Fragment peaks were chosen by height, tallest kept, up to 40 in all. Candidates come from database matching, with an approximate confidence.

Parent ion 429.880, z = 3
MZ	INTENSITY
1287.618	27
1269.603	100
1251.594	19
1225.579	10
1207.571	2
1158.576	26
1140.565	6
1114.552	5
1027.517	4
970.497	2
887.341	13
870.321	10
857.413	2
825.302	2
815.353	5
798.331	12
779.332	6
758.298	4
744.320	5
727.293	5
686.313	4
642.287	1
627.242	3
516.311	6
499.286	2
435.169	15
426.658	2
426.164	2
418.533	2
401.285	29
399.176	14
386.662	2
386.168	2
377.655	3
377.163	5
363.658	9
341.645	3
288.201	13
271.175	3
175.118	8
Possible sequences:
1. ESTLGFVDLLR with a calcium ion in place of two protons (+37.947 Da); the site is not settled - good
From protein: Ribulose bisphosphate carboxylase large chain (rbcL, O03042)
Organism: Arabidopsis thaliana
Observed mass: 1286.618 Da
Labelled peaks: 175.118 -> y1; 271.175 -> y2-NH3; 288.201 -> y2; 401.285 -> y3; 857.413 -> y7; 887.341 -> b8; 970.497 -> y8; 1140.565 -> y10-H2O; 1158.576 -> y10; 1287.618 -> p

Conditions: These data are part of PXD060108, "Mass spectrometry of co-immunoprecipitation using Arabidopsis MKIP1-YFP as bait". The sample is from Arabidopsis thaliana. Experimental condition: strain: Col-0; extract: anti-YFP co-immunoprecipitate. Digestion was done with trypsin. Recorded on Q Exactive. The peak lists were processed by MaxQuant, which moves fragments of known charge to their 1+ m/z.